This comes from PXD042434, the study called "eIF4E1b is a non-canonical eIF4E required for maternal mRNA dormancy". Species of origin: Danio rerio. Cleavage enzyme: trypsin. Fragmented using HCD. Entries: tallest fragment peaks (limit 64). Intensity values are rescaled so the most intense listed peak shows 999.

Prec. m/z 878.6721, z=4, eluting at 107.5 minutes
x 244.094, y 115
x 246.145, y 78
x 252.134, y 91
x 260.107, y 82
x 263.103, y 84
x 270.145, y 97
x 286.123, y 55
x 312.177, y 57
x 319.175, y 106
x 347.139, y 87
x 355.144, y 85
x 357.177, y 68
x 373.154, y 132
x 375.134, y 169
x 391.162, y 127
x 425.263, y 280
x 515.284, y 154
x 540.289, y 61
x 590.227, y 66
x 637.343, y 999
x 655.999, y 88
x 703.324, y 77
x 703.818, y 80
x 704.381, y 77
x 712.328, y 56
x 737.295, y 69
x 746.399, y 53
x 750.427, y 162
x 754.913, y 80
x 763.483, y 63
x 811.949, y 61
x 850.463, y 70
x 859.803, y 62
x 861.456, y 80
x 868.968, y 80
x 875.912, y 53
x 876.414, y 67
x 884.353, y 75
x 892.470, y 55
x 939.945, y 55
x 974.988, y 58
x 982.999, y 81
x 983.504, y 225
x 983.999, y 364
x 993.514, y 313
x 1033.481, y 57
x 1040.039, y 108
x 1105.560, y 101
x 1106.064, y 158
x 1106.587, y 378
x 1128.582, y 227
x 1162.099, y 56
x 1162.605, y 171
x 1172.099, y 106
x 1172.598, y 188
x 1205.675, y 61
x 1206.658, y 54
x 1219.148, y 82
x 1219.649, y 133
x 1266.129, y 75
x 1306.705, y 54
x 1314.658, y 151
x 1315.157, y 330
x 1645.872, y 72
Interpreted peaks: 244.094 (int. QD); 252.134 (int. PAT-H2O); 260.107 (int. QM); 263.103 (int. DF); 270.145 (int. PAT); 286.123 (int. PGM); 312.177 (y2); 319.175 (y5++); 347.139 (b3); 357.177 (int. LDQ); 373.154 (int. PGMS); 375.134 (int. MQD); 391.162 (int. QDF); 425.263 (y3); 540.289 (y4); 590.227 (b5); 637.343 (y5); 737.295 (b6); 750.427 (y6); 861.456 (y7-NH3); 884.353 (b7); 993.514 (y8); 1106.587 (y9); 1128.582 (y21++); 1172.099 (y22++); 1172.598 (y22++ isotope); 1205.675 (y10); 1266.129 (y24++); 1306.705 (y11); 1314.658 (y25++); 1315.157 (y25++ isotope); 1645.872 (y15)
Call: SQMQDFFPGMSPATGFHGGPQTVLDQIPDLHR [99%]
Modified residues: none
Calculated mass: 3510.6449 Da
Precursor mass error: +4.1 ppm
Bond coverage: 17 of 31
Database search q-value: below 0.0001
Protein: Eukaryotic translation initiation factor 4E transporter isoform X1 (eif4enif1, A0AC58JRD3)
Taxon: Danio rerio
Order not fixed by the main ion series: S1-M3, Q4-D5, G9-M10, P12-H17, G18-Q21, D25-Q26, H31-R32